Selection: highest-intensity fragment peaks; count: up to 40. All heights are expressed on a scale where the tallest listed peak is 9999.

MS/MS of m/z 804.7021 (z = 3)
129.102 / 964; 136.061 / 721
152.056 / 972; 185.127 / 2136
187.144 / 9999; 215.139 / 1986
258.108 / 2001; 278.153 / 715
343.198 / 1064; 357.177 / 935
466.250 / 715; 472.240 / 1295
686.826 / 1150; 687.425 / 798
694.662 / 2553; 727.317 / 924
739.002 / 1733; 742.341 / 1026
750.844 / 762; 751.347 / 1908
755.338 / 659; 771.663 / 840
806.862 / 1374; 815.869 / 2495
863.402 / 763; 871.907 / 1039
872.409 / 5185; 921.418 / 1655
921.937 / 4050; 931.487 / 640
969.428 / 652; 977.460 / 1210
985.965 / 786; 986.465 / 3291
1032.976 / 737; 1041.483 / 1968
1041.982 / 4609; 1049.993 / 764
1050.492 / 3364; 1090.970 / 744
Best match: TIQEVLEEQS[Phospho]EDEDR[Label:13C(6)15N(4)]EAK[Label:13C(6)15N(2)]R[Label:13C(6)15N(4)] [99%]
Molecular formula: C75[13C]18H155N18[15N]10O43P; Monoisotopic mass: 2411.0848 Da; Precursor error: -0.1 ppm; Matched intensity: 61%; Cleavages seen: 6 of 18
Fragment matches:
| m/z | ion |
|---|---|
| 185.13 | y1+ |
| 687.43 | y5+ |
| 931.49 | y7+ |
| 466.25 | y7++ |
| 215.14 | b2+ |
| 343.20 | b3+ |
| 472.24 | b4+ |
| 686.83 | y11-H3PO4++ |
| 751.35 | y12-H3PO4++ |
| 815.87 | y13-H3PO4++ |
| 872.41 | y14-H3PO4++ |
| 921.94 | y15-H3PO4++ |
| 986.47 | y16-H3PO4++ |
| 1050.49 | y17-H3PO4++ |
| 1090.97 | y17-NH3++ |
| 187.14 | a2+ |
| 258.11 | int QE |
| 357.18 | int QEV |

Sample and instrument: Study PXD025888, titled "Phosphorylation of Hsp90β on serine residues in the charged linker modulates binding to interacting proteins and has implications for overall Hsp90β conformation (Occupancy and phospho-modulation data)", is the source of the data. Organism of origin: Homo sapiens. Tandem mass spectra were obtained on Orbitrap Fusion.